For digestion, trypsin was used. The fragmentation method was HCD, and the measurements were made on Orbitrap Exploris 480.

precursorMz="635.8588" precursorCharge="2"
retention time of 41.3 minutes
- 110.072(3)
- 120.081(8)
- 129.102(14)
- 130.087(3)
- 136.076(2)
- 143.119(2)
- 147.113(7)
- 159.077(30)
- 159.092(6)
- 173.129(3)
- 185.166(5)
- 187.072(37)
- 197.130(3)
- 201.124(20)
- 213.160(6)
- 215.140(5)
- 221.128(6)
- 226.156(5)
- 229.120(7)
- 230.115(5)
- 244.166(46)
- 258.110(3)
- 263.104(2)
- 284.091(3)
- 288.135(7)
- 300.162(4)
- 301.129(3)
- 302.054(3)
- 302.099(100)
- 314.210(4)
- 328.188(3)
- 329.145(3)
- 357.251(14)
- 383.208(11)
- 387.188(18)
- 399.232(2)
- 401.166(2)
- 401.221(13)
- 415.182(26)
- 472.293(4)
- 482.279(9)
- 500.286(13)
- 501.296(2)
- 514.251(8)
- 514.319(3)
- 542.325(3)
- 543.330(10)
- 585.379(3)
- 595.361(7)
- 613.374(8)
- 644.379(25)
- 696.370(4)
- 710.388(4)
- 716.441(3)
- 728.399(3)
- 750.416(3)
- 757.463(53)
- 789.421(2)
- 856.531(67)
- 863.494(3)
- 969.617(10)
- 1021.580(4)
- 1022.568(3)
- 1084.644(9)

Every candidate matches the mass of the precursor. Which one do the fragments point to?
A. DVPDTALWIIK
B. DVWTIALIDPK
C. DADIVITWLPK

Best fit: C
Matched b and y ion counts: 1 for A, 2 for B and 13 for C.

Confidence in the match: firm, 99%
Annotation: [(129.102, "y1-H2O"), (130.087, "y1-NH3"), (147.113, "y1"), (159.077, "a2"), (159.092, "W immonium"), (185.166, "internal IV-CO"), (187.072, "b2"), (197.130, "internal IT-H2O"), (201.124, "internal DI-CO"), (213.160, "internal IV"), (215.140, "internal IT"), (226.156, "y2-H2O"), (229.120, "internal DI"), (244.166, "y2"), (284.091, "b3-H2O"), (288.135, "internal TW"), (302.099, "b3"), (314.210, "internal VIT"), (328.188, "internal DIV"), (357.251, "y3"), (383.208, "internal ITW-H2O"), (387.188, "a4"), (401.221, "internal ITW"), (415.182, "b4"), (500.286, "internal VITW"), (514.251, "b5"), (543.330, "y4"), (644.379, "y5"), (757.463, "y6"), (856.531, "y7"), (969.617, "y8"), (1084.644, "y9")]